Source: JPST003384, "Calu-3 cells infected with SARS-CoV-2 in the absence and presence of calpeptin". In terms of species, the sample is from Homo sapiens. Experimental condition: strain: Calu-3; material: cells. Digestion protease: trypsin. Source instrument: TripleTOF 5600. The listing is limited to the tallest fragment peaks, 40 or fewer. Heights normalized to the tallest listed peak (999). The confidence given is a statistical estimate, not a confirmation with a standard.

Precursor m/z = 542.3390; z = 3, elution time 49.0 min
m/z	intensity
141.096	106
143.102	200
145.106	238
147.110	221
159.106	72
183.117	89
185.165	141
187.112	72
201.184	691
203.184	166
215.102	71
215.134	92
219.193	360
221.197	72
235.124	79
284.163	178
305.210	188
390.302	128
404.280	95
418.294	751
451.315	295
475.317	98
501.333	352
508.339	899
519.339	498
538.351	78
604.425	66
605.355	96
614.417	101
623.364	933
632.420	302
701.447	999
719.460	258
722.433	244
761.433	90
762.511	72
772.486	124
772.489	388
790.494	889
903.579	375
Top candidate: (itraq8)-LTLSALVDGK(itraq8) (high, 99%)
Mods: an iTRAQ 8-plex tag on the N-terminus and an iTRAQ 8-plex tag on K10
Chemical formula: C59[13C]14H129N17[15N]2O21
Intensity explained: 68%
Protein: Non-selective voltage-gated ion channel VDAC2 (VDAC2, P45880)
Residues: 268-277
Order taken from the database: none
Annotated peaks: 215.102 [internal-VD] | 305.210 [cleaved tag] | 390.302 [a1] | 418.294 [b1] | 451.315 [y1] | 501.333 [b2-H2O] | 508.339 [y2] | 519.339 [b2] | 604.425 [a3] | 605.355 [y3-H2O] | 614.417 [b3-H2O] | 623.364 [y3] | 632.420 [b3] | 701.447 [b4-H2O] | 719.460 [b4] | 722.433 [y4] | 772.486 [b5-H2O] | 790.494 [b5] | 903.579 [b6]